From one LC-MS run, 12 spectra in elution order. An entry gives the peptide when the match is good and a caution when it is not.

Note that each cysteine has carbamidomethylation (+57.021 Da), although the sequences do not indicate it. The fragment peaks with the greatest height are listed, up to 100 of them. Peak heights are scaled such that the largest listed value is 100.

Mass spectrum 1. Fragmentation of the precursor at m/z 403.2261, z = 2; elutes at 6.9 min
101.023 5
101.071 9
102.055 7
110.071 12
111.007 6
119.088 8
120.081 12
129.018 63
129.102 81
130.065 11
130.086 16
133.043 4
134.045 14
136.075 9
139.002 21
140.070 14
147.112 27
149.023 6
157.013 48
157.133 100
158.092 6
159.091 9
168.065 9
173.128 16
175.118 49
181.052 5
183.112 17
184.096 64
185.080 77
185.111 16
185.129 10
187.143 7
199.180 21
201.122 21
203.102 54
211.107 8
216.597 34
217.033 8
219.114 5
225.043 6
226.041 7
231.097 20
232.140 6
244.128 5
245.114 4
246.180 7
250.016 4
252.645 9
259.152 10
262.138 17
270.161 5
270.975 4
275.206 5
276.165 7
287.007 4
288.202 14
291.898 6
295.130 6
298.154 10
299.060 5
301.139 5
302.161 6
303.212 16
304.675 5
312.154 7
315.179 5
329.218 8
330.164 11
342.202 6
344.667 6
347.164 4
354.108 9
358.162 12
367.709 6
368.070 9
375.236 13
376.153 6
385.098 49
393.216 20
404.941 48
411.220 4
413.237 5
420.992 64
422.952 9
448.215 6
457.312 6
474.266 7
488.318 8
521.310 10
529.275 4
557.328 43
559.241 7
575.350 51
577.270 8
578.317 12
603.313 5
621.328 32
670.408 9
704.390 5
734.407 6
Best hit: TESLVTR - 90%
Monoisotopic mass: 804.4341 Da | Mass error: +4.4 ppm | Backbone bonds with an ion: 6 of 6 | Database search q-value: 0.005
Explained peaks:
102.06 imm E
158.09 y1-NH3
175.12 y1
203.10 a2
231.10 b2
276.17 y2
375.24 y3
488.32 y4
575.35 y5
704.39 y6

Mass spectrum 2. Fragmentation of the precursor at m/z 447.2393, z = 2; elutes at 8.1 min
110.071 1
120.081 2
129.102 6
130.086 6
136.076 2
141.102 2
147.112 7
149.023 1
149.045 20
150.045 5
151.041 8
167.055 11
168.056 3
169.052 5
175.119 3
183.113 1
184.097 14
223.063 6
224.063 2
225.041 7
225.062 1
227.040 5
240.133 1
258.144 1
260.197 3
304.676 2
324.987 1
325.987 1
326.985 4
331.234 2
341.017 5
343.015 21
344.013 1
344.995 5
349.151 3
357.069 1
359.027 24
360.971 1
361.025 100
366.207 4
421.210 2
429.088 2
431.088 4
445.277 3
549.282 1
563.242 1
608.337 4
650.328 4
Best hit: GQYDVAIK - 50%
Explained peaks:
129.10 y1-H2O
130.09 y1-NH3
136.08 imm Y
147.11 y1
260.20 y2
331.23 y3
349.15 b3
563.24 b5

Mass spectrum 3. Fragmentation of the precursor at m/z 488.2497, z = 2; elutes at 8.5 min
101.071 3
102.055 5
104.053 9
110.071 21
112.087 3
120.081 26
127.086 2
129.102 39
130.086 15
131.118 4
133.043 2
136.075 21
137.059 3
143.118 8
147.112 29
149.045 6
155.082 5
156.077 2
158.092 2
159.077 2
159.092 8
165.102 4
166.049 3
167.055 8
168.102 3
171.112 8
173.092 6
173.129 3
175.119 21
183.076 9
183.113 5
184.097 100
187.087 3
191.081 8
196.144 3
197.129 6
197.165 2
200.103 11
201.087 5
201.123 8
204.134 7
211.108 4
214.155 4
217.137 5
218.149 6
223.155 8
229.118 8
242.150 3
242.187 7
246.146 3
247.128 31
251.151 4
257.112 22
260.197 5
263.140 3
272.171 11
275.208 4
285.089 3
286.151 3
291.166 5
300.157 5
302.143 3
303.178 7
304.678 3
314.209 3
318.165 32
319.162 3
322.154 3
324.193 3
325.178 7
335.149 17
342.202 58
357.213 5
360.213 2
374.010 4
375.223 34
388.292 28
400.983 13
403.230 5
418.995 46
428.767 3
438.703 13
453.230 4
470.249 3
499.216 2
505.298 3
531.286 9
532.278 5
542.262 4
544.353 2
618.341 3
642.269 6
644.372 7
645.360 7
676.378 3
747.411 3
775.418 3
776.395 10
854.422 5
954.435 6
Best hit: AQMIEK[+100.0160]R - 75%
Explained peaks:
101.07 imm Q
102.06 imm E
104.05 imm M
112.09 imm R-NH3
158.09 y1-NH3
175.12 y1
183.08 b2-NH3
200.10 b2
403.23 y2
532.28 y3
645.36 y4
776.40 y5

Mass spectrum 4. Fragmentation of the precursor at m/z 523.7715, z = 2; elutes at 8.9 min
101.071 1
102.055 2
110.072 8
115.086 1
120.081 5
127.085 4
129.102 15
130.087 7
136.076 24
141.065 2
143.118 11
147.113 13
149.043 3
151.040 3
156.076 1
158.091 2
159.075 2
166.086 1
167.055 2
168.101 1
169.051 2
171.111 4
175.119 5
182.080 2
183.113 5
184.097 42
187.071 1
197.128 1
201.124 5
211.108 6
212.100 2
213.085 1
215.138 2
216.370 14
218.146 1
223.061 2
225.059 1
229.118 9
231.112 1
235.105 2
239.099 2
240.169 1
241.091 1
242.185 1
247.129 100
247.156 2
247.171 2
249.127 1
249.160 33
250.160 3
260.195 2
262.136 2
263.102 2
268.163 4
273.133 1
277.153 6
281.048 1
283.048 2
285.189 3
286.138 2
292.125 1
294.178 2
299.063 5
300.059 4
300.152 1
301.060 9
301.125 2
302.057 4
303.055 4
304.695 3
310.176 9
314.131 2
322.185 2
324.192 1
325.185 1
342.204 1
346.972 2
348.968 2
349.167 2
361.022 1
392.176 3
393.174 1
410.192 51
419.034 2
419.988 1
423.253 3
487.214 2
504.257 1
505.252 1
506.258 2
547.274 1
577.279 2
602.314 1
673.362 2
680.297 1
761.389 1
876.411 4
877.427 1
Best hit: AVDALK[+100.0160]SDK - 75%
Explained peaks:
129.10 y1-H2O
130.09 y1-NH3
143.12 a2
147.11 y1
171.11 b2
262.14 y2
286.14 b3
349.17 y3
577.28 y4
761.39 y6
876.41 y7

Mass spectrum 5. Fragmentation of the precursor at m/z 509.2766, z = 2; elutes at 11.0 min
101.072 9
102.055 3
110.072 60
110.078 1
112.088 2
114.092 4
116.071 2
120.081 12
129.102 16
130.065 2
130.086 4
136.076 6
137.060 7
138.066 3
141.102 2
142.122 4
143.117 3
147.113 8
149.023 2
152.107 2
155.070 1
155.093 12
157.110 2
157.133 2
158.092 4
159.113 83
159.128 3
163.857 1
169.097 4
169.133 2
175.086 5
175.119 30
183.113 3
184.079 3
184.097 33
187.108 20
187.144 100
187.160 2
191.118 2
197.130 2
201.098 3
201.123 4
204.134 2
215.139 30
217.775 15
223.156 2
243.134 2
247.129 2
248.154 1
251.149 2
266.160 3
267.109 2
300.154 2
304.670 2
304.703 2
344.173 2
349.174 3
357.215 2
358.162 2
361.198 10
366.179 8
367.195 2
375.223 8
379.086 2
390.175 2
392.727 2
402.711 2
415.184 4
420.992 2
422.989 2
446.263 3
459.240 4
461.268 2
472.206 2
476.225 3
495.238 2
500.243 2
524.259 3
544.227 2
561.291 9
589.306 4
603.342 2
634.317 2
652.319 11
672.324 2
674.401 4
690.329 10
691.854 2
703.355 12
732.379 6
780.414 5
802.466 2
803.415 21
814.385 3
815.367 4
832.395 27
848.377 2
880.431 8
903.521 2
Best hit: TIIEDAK[+100.0160]K - 95%
Monoisotopic mass: 1016.5390 Da | Mass error: -0.3 ppm | Backbone bonds with an ion: 6 of 7 | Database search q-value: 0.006
Explained peaks:
102.06 imm E
129.10 y1-H2O
130.09 y1-NH3
147.11 y1
187.14 a2
197.13 b2-H2O
215.14 b2
357.22 y2-H2O
358.16 int(IED)
375.22 y2
415.18 int(DAK[+100.0160])
446.26 y3
544.23 int(EDAK[+100.0160])
561.29 y4
672.32 y5-H2O
690.33 y5
803.42 y6

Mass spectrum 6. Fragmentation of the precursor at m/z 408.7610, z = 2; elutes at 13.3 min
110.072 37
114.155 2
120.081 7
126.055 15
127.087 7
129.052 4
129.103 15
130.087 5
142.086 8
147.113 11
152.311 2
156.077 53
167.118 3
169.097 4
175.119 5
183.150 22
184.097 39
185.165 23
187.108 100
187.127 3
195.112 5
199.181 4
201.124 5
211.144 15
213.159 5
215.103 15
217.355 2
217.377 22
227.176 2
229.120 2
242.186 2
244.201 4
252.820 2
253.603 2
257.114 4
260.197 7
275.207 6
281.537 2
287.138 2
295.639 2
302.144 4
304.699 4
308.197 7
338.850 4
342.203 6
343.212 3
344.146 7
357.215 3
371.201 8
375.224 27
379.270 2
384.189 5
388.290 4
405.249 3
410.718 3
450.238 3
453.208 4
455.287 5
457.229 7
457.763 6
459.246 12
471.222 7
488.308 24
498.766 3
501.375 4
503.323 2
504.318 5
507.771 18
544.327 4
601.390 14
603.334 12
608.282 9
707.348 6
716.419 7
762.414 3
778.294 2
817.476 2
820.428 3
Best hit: unassigned

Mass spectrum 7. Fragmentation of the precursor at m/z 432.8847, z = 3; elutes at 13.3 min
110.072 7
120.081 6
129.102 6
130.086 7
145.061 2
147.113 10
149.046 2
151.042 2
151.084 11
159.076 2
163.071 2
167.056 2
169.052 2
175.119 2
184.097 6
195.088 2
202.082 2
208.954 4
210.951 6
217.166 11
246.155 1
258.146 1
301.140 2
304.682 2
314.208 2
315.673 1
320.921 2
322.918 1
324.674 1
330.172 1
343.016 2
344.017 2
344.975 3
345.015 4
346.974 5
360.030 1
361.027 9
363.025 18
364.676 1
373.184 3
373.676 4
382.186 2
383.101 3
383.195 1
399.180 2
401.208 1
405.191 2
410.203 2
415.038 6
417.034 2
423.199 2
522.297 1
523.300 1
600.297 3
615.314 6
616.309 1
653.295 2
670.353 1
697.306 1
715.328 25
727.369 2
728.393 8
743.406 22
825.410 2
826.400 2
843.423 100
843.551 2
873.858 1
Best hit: none found

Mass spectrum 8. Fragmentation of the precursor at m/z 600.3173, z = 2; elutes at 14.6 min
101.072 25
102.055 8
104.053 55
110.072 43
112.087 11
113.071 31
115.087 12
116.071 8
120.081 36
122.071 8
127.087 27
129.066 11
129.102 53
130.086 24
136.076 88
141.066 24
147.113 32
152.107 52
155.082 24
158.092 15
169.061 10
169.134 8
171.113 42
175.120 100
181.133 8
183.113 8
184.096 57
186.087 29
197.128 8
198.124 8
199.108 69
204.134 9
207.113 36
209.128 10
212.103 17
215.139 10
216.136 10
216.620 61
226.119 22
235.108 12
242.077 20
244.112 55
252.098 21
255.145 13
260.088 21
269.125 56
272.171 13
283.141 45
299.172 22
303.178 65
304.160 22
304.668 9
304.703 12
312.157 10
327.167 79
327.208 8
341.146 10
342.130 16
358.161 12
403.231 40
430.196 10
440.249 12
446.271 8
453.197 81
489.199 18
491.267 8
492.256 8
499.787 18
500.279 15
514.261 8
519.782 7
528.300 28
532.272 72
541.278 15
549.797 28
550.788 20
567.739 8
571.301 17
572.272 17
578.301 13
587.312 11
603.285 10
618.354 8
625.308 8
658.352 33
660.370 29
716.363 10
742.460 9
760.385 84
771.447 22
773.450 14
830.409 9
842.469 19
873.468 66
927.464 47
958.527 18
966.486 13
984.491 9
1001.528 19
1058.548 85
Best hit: no reliable match

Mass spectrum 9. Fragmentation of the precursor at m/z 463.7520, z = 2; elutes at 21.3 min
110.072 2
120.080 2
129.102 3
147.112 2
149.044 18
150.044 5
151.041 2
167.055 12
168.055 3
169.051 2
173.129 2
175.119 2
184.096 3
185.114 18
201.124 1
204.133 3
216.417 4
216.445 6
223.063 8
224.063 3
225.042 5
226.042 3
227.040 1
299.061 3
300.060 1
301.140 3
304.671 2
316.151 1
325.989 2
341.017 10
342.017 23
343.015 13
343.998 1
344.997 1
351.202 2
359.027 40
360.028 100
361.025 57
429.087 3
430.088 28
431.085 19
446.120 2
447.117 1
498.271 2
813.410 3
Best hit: ISK[+100.0160]FFGK - 90%
Monoisotopic mass: 925.4909 Da | Mass error: -1.6 ppm | Backbone bonds with an ion: 6 of 6 | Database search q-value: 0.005
Explained peaks:
120.08 imm F
129.10 y1-H2O
147.11 y1
173.13 a2
201.12 b2
204.13 y2
351.20 y3
498.27 y4
813.41 y6

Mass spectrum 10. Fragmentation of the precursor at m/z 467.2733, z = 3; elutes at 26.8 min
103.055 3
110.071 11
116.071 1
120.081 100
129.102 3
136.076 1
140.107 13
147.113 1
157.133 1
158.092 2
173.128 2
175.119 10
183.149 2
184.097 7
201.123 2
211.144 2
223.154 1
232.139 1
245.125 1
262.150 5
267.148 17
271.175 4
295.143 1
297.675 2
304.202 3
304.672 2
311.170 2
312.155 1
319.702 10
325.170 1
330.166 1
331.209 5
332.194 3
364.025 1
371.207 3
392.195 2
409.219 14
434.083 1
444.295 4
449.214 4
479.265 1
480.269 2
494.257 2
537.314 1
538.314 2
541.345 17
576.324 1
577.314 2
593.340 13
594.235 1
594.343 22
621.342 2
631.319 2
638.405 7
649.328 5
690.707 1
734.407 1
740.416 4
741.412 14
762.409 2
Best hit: not identified

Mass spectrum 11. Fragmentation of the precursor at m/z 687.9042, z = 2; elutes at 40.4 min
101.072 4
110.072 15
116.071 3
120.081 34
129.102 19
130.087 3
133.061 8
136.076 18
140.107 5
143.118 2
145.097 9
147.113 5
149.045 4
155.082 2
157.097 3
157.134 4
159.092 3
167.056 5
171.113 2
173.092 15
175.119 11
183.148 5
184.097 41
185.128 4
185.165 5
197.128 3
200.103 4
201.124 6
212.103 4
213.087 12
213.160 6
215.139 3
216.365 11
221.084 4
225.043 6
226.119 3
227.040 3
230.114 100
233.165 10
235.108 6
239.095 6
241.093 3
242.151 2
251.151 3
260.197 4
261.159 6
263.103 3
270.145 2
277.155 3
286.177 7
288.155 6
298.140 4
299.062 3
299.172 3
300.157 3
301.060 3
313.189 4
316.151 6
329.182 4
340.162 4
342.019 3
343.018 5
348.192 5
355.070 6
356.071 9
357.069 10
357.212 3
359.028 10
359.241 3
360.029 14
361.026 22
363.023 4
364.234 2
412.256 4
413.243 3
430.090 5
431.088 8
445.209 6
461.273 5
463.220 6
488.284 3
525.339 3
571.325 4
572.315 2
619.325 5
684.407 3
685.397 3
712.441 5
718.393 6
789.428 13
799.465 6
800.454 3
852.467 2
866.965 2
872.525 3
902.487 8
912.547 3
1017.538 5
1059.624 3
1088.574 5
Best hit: no peptide assigned

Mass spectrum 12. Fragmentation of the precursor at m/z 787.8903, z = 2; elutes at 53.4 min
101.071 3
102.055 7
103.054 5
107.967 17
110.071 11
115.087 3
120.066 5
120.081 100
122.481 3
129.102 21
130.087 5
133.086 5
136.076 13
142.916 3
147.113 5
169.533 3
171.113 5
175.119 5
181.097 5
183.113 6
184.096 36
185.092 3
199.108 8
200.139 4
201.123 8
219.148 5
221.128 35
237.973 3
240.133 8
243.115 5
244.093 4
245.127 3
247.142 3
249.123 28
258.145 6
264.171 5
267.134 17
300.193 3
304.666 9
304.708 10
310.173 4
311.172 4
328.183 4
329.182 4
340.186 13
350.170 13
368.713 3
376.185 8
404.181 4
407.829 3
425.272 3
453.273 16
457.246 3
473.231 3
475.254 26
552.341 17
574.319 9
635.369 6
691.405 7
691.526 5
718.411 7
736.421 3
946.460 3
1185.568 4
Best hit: no reliable match

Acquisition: Material from Mus musculus was analysed. Experimental condition: strain: C57BL/6; material: brain tissue; treatment: sham (saline injection); time: 3 days after surgery; extract: succinyllysine-enriched peptides. The peptides come from proteins digested with trypsin. Instrument: Q Exactive HF (fragmentation by HCD).